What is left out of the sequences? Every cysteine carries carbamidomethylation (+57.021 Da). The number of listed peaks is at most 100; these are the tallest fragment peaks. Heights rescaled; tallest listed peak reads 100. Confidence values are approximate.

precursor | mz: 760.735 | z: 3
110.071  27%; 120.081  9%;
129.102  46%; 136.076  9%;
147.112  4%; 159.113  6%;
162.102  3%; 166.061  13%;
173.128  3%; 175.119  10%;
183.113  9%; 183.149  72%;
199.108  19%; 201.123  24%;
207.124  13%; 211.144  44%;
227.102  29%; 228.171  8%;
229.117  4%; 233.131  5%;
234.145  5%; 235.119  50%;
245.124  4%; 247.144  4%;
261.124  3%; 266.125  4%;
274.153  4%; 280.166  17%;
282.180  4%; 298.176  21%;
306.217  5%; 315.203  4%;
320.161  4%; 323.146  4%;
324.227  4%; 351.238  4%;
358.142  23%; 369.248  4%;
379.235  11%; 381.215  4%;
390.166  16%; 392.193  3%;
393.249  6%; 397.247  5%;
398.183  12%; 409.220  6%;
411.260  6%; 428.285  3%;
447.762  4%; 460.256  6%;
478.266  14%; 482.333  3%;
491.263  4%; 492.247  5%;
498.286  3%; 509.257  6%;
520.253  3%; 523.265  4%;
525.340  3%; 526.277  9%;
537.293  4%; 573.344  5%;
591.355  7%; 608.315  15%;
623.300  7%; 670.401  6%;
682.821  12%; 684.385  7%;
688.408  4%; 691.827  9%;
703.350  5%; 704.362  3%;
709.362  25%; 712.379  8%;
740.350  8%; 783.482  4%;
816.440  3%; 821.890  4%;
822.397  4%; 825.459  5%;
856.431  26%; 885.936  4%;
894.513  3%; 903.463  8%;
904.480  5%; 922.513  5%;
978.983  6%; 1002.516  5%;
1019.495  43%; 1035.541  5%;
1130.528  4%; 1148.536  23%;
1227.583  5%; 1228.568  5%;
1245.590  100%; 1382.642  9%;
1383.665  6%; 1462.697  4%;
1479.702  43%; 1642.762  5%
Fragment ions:
175.12	y1
409.22	y3
608.32	y5
709.36	y6
856.43	y7
1019.50	y8
1148.54	y9
1245.59	y10
623.30	y10++
1382.64	y11
691.83	y11++
1479.70	y12
740.35	y12++
1642.76	y13
821.89	y13++
885.94	y14++
978.98	y16++
211.14	b2
324.23	b3
411.26	b4
245.12	y2-NH3
392.19	y3-NH3
520.25	y4-NH3
1130.53	y9-H2O
1227.58	y10-H2O
1228.57	y10-NH3
682.82	y11-H2O++
306.22	b3-H2O
393.25	b4-H2O
783.48	b7-H2O
704.36	b12-NH3++
183.15	a2
173.13	internal LS-CO
183.11	internal LS-H2O
199.11	internal PE-CO
201.12	internal LS
207.12	internal PH-CO
227.10	internal PE
228.17	internal VK
233.13	internal YP-CO
235.12	internal PH
261.12	internal YP
280.17	internal PLS-H2O
298.18	internal PLS
315.20	internal SVK
320.16	internal FTA
390.17	internal PEY
397.25	internal PLSV
398.18	internal YPH
428.29	internal LSVK
478.27	internal SVKY
525.34	internal PLSVK
526.28	internal KYPH
110.07	imm(H)
120.08	imm(F)
136.08	imm(Y)
822.40	y13++ iso1
Suggested sequence: LPLSVKYPHPEYFTAQFSR
P(correct): 99%
Modifications: none
Calculated monoisotopic mass: 2279.1739 Da
Order taken from the database: L1-P2, A15-Q16, F17-S18

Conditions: Conditions of this sample: run type: standard. Precursor fragmentation: HCD. Sample: chemically synthesised peptides.